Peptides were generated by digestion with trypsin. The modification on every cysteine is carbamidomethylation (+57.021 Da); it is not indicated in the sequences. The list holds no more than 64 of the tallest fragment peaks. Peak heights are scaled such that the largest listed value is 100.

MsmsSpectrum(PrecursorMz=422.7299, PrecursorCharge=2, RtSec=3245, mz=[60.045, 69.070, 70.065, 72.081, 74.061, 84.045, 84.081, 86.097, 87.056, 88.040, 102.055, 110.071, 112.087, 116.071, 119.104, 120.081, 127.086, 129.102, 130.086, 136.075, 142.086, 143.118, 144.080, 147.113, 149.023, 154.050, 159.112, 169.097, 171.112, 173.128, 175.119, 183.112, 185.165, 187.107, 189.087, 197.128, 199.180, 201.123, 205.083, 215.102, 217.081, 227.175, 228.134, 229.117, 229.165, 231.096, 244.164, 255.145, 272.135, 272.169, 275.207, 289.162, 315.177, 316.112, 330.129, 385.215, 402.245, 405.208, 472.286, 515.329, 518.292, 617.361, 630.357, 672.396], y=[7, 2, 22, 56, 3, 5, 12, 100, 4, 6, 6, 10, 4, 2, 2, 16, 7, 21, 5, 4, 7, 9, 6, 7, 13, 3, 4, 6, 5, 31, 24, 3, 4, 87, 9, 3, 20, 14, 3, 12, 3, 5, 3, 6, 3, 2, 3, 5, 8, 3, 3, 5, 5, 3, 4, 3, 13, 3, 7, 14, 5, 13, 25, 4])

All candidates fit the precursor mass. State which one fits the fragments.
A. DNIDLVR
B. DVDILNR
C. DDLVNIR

Choose B, DVDILNR. Ion matches (b and y): 1 for A, 7 for B and 2 for C.

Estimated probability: 98%
Annotation: Imm-V at 72.081, Imm-L/I at 86.097, Imm-N at 87.056, a(1) at 88.040, Imm-R-NH3 at 112.087, y(1) at 175.119, a(2) at 187.107, int(IL-CO) at 199.180, int(DI-CO) at 201.123, b(2) at 215.102, int(IL) at 227.175, int(LN) at 228.134, int(DI) at 229.117, y(2)-NH3 at 272.135, y(2) at 289.162, b(3) at 330.129, y(3)-NH3 at 385.215, y(3) at 402.245, y(4) at 515.329, y(5) at 630.357